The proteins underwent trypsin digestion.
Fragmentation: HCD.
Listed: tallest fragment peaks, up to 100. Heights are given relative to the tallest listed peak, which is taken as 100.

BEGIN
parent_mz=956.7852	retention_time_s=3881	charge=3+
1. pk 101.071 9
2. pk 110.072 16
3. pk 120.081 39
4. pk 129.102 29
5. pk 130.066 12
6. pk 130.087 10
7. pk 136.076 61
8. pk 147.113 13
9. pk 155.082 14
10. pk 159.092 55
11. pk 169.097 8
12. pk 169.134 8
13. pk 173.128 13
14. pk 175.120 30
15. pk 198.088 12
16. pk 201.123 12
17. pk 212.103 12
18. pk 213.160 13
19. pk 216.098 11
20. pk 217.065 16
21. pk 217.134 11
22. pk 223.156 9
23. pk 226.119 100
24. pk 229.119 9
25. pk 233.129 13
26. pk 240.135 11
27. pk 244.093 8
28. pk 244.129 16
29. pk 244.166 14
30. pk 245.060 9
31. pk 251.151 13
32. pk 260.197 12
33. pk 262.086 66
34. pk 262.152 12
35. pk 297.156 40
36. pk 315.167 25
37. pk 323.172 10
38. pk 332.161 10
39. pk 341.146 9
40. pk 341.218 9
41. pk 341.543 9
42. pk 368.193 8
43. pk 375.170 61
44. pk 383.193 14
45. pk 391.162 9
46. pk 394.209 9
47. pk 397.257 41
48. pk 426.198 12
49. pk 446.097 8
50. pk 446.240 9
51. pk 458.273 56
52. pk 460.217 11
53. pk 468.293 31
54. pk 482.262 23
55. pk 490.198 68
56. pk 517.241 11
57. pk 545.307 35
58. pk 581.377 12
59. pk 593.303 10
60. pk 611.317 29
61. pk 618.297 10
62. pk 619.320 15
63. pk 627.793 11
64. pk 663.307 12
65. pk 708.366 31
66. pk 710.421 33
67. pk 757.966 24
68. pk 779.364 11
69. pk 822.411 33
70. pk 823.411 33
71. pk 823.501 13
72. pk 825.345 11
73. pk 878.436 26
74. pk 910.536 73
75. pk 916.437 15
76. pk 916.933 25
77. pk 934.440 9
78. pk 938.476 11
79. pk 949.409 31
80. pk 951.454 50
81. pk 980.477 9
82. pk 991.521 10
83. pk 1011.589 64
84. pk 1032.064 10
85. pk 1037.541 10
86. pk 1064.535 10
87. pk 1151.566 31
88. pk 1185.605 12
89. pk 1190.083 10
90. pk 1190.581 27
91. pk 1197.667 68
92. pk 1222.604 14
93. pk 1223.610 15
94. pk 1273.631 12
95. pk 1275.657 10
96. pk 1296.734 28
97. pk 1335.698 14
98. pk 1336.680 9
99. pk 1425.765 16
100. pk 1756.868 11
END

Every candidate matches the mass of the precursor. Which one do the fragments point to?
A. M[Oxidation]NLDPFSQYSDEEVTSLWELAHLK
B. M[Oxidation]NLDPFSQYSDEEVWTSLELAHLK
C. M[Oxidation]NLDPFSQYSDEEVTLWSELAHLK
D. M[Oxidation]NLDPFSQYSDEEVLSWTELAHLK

Answer: B
Matched b and y ions by option: 15 for A, 18 for B, 15 for C and 15 for D.

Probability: 0.99
Annotated peaks:
147.113 → y1
260.197 → y2
397.257 → y3
468.293 → y4
581.377 → y5
710.421 → y6
823.501 → y7
910.536 → y8
1011.589 → y9
1197.667 → y10
1296.734 → y11
1425.765 → y12
1756.868 → y15
1190.083 → y20++
262.086 → b2
375.170 → b3
490.198 → b4
949.409 → b8
129.102 → y1-H2O
130.087 → y1-NH3
198.088 → b2-CH4SO
245.060 → b2-NH3
426.198 → b4-CH4SO
173.128 → int SL-CO
201.123 → int SL
216.098 → int SQ
223.156 → int HL-CO
229.119 → int LD
251.151 → int HL
332.161 → int PFS
460.217 → int PFSQ
101.071 → immonium Q
110.072 → immonium H
120.081 → immonium F
136.076 → immonium Y
159.092 → immonium W
1190.581 → y20++ 13C